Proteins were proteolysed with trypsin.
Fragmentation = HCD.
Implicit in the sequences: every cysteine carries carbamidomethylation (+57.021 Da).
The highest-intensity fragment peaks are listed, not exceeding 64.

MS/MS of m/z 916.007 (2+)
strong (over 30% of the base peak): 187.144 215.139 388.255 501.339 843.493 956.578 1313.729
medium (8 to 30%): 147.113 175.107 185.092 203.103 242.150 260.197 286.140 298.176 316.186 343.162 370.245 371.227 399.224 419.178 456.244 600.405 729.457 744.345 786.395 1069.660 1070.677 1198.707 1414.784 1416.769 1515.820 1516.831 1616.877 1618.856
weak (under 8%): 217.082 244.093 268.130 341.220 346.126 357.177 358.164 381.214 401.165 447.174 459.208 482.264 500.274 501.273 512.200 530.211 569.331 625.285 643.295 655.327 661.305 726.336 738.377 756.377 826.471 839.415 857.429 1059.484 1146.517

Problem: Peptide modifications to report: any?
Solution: The answer is no.

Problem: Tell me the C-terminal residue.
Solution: K, lysine.

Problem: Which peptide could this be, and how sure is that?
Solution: TITTTDELLNEVIQLK
Assignment confidence: 99%

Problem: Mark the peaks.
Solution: 147.113 -> y1+, 175.107 -> int TT-CO, 185.092 -> int TT-H2O, 187.144 -> a2+, 203.103 -> int TT, 215.139 -> b2+, 217.082 -> int TD, 242.150 -> int IQ, 244.093 -> int NE, 260.197 -> y2+, 298.176 -> b3-H2O+, 316.186 -> b3+, 341.220 -> int LLN, 343.162 -> int NEV, 346.126 -> int TDE, 357.177 -> int LNE, 358.164 -> int DEL, 370.245 -> y3-H2O+, 371.227 -> y3-NH3+, 388.255 -> y3+, 399.224 -> b4-H2O+, 419.178 -> int TTTD, 447.174 -> int TTDE, 456.244 -> int LNEV, 459.208 -> int TDEL, 500.274 -> b5-H2O+, 501.339 -> y4+, 600.405 -> y5+, 729.457 -> y6+, 744.345 -> b7-H2O+, 826.471 -> y7-NH3+, 843.493 -> y7+, 857.429 -> b8-H2O+, 956.578 -> y8+, 1069.660 -> y9+, 1198.707 -> y10+, 1313.729 -> y11+, 1414.784 -> y12+, 1515.820 -> y13+, 1516.831 -> y13+ 13C, 1616.877 -> y14+

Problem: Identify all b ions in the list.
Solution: b2 and b3.